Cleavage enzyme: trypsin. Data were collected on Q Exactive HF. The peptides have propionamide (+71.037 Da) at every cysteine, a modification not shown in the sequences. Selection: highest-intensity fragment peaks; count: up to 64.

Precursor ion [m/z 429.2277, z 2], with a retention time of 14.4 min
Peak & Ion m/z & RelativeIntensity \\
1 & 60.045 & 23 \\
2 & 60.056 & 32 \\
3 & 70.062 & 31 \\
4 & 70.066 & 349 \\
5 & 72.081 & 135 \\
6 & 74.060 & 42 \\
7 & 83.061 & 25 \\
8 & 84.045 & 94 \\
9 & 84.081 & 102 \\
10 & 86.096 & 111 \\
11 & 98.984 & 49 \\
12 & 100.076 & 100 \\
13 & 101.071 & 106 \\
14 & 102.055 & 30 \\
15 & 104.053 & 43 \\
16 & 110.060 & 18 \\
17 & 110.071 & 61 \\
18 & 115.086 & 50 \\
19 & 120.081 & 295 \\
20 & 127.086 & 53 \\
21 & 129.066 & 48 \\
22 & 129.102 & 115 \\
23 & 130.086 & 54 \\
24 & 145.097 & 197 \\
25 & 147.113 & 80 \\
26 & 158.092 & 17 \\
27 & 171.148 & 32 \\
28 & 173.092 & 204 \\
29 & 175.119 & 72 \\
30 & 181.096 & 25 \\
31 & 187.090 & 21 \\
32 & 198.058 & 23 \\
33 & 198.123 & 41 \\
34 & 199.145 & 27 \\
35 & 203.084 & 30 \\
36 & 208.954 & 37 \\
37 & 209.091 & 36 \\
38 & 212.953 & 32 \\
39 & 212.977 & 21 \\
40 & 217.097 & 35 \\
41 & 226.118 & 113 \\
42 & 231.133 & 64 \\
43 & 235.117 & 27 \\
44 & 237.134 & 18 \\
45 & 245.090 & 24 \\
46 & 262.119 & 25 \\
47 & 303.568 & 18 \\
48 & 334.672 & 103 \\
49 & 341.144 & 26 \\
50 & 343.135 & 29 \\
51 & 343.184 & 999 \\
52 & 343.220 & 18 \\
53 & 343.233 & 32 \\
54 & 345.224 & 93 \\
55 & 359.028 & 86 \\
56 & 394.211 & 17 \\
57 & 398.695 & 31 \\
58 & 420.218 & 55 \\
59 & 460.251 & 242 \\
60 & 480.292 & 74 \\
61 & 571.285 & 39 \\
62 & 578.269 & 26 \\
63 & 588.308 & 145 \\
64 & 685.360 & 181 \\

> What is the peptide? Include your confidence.
1. ATPQDGLR: 0.99

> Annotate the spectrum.
70.07	P immonium
74.06	T immonium
84.05	Q-NH3 immonium
86.10	L/I immonium
101.07	Q immonium
145.10	a2+
158.09	y1-NH3+
173.09	b2+
175.12	y1+
198.12	internal PQ-CO
226.12	internal PQ
334.67	y6-NH3++
341.14	internal PQD
343.18	y6++
345.22	y3+
420.22	p-H2O++
460.25	y4+
571.29	y5-NH3+
588.31	y5+
685.36	y6+

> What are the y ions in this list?
y1, y3, y4, y5 and y6.

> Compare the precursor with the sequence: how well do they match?
The error is +0.7 ppm relative to the theoretical m/z of 429.2274.

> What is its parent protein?
Receptor for retinol uptake STRA6 (STRA6, Q0V8E7), residues 599 to 606.